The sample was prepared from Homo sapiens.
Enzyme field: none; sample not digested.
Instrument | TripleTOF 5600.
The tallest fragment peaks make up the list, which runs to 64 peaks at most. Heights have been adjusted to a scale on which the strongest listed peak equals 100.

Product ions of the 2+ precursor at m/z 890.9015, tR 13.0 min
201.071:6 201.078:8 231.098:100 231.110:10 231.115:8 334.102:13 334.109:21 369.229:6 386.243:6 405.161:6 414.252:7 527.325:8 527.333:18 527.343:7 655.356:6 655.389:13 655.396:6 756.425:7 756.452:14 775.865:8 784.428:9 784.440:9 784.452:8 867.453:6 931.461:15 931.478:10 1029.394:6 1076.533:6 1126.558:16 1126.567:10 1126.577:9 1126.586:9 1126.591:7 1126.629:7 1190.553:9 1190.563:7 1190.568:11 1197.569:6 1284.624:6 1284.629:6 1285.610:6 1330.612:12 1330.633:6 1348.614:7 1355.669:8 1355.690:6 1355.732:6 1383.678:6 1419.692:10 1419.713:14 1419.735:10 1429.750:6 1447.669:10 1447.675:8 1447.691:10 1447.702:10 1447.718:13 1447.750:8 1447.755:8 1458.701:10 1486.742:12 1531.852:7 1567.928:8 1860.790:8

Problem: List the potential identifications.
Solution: SRGLIQEM(ox)SGDASVCPD
Confidence: very strong, 99%

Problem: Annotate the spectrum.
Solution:
  231.10 y2
  334.11 y3
  414.25 b4
  527.33 b5
  655.39 b6
  775.87 b15^2
  784.43 b7
  931.46 b8
  1126.56 b11-CH4SO
  1190.55 b11
  1284.62 b13-CH4SO
  1330.61 b13-H2O
  1348.61 b13
  1419.69 a14
  1447.69 b14

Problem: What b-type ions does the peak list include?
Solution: b4, b5, b6, b7, b8, b11, b13, b14 and b15.

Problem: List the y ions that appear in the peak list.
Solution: y2 and y3.